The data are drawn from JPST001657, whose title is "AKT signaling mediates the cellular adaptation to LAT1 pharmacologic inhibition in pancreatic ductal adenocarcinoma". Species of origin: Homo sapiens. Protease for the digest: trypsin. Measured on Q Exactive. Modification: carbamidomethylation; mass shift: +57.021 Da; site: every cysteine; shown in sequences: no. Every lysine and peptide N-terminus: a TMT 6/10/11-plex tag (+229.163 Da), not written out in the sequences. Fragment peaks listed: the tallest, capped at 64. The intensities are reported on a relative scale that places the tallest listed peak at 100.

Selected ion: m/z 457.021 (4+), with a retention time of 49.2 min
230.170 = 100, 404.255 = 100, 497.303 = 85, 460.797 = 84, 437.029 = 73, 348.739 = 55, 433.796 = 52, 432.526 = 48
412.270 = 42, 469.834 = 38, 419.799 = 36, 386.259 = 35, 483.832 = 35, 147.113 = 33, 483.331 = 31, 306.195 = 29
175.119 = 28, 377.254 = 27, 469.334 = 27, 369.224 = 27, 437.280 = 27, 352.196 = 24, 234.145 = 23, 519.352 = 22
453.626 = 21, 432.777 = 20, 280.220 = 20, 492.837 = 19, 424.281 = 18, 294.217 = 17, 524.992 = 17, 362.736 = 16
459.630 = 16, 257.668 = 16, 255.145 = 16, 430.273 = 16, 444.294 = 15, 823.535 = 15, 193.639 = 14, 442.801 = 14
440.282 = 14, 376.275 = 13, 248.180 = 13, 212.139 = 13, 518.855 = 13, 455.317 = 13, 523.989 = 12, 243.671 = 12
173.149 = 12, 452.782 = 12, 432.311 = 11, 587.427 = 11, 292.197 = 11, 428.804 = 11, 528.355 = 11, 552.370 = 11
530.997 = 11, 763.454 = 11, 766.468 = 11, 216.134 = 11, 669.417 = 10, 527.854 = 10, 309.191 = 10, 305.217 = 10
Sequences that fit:
- RAGPLT[+79.9663]PPKPPR, probability 99%
Mods: phosphorylation on T6
Calculated mass: 1824.0541 Da
Cleavages seen: 8 of 11
Protein: Disks large homolog 5 (DLG5, Q8TDM6)
Location: 1006-1017
Species: Homo sapiens
Observed mass: 1824.055 Da
Order not shown by the fragments: A2-G3, P8-K9
Annotated peaks: 175.119 y1, 193.639 b1^2+, 230.170 cleaved tag, 255.145 y2-NH3, 257.668 b3^2+, 306.195 b4^2+, 352.196 y3-NH3, 362.736 b5^2+, 369.224 y3, 404.255 b6-H3PO4^2+, 412.270 y5^2+, 432.526 precursor-H3PO4^4+, 432.777 precursor-H3PO4^4+ M+1, 440.282 b2-NH3, 452.782 b7-H3PO4^2+, 460.797 y6^2+, 497.303 b3-NH3, 552.370 internal PPK, 823.535 y5